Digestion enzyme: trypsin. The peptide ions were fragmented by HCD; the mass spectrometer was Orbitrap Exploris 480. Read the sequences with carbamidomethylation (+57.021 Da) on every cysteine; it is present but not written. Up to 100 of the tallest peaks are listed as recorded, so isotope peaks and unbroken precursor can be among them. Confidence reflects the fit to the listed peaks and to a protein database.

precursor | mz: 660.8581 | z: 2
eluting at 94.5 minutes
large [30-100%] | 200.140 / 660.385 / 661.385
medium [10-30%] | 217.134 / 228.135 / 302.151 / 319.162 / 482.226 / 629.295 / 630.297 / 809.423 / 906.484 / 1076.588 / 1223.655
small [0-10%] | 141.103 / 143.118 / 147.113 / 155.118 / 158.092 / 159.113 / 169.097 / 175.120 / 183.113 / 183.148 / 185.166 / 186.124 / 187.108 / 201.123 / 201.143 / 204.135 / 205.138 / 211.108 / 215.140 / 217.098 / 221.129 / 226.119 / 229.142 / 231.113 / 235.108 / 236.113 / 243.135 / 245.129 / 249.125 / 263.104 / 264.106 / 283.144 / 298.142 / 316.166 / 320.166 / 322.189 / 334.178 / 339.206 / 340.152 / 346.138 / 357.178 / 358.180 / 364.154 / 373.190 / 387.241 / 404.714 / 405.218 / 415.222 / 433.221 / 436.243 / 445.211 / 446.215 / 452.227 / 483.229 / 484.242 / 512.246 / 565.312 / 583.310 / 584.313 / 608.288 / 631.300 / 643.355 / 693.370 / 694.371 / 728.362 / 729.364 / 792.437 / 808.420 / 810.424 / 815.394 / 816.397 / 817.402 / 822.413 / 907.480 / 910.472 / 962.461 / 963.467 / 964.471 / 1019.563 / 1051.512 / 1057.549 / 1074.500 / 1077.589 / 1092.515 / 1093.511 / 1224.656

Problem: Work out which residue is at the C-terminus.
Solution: Residue: arginine (R).

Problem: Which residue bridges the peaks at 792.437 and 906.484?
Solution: The distance between the peaks is 114.047, which fits the residue mass of asparagine (N), 114.043.

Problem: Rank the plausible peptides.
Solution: PFGLNVQLNYR
Match confidence: high

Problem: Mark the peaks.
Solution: y1-NH3 = 158.092; y1 = 175.120; a2 = 217.134; b2 = 245.129; b3 = 302.151; y3 = 452.227; b5-NH3 = 512.246; y4 = 565.312; y5 = 693.370; y5 M+1 = 694.371; y6 = 792.437; y7 = 906.484; y7 M+1 = 907.480; y8 = 1019.563; y9 = 1076.588; y9 M+1 = 1077.589; y10 = 1223.655; y10 M+1 = 1224.656

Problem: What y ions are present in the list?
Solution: y1, y3, y4, y5, y6, y7, y8, y9 and y10.

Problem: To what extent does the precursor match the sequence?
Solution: m/z (calc) = 660.8566; error = +2.3 ppm.